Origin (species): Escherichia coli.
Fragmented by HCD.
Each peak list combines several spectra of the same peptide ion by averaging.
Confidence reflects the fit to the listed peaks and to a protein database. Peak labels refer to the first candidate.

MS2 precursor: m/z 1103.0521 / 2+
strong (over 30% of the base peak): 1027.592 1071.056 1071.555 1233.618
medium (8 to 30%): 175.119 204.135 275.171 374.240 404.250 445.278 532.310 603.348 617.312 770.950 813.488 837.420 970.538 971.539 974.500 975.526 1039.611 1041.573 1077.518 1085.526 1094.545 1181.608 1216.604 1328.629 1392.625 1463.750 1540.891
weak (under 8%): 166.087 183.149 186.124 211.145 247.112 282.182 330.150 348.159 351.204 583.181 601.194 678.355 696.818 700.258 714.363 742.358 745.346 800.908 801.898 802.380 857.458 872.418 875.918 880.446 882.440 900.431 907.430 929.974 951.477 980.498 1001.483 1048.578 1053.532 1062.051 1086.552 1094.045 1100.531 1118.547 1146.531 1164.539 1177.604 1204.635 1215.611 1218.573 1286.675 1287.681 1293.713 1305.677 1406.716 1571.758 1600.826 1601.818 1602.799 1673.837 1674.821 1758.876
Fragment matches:
186.124	y2-H2O
204.135	y2
247.112	b2
275.171	y3
282.182	internal PLA
330.150	b3-H2O
348.159	b3
374.240	y4
445.278	y5
532.310	y6
603.348	y7
678.355	b7-CH4SO
696.818	b14^2+
714.363	a7
742.358	b7
745.346	b15^2+
800.908	y17^2+
801.898	b16^2+
813.488	y9
837.420	b17^2+
872.418	b18-NH3^2+
900.431	b9
907.430	b19-H2O^2+
1001.483	b10
1041.573	y12
1053.532	y22^2+
1071.056	prec-CH4SO^2+
1071.555	prec-CH4SO^2+ 13C
1094.045	prec-H2O^2+
1094.545	prec-NH3^2+
1100.531	b11-CH4SO
1146.531	b11-H2O
1164.539	b11
1204.635	y13
1287.681	y14-H2O
1305.677	y14
1328.629	b14-CH4SO
1392.625	b14
1406.716	y15
1463.750	y16
1600.826	y17
1601.818	y17 13C
1602.799	y17 13C2
1758.876	y19
ID: VM(ox)TVGTHGTTYGGNPLASAVAGK
Estimated confidence: 99%
PTMs: oxidation on M2 | Chemical formula: C94H153N27O32S | Backbone bonds with an ion: 18 of 22 | Protein: Succinylornithine transaminase (astC, P77581) | Residues: 272-294 | Protein's organism: Escherichia coli | Stretches of unproven order: G5-T6, G12-N14, G22-K23